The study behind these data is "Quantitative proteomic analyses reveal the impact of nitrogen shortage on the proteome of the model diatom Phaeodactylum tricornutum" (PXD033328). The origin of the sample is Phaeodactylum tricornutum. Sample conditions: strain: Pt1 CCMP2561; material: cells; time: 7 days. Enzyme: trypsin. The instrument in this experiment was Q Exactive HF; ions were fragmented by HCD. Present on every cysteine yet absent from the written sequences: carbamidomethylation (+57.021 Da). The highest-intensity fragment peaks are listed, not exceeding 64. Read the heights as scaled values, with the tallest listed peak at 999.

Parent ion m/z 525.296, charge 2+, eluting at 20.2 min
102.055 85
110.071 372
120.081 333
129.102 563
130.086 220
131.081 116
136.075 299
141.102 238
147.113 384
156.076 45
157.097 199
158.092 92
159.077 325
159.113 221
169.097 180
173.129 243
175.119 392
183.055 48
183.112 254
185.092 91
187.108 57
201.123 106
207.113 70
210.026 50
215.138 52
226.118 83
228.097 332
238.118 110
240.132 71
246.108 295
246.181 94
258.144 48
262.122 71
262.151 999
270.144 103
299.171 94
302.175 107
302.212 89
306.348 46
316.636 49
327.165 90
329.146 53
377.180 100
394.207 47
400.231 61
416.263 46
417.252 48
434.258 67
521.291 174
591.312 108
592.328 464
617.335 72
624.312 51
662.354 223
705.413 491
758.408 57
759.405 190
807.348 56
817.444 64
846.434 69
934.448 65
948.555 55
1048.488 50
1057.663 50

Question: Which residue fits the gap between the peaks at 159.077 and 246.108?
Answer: The gap equals 87.031 and corresponds to serine (S), which has a residue mass of 87.032.

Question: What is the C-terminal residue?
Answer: Lysine (K)

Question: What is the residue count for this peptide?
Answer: Peptide length = 11 residues.

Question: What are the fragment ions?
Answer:
mz,ion
129.102,y1-18
130.086,y1-17
131.081,a2
147.113,y1
159.077,b2
228.097,b3-18
246.108,b3
246.181,y2
327.165,b4-18
434.258,y4
521.291,y5
592.328,y6
705.413,y7

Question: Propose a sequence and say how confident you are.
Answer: TGSVLASTSVK
P(correct): 99%
Lower-ranked matches: -

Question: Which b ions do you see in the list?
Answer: b2 and b3.

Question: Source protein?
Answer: Uncharacterized protein (PHATRDRAFT_44399, B7FTY9), residues 752 to 762.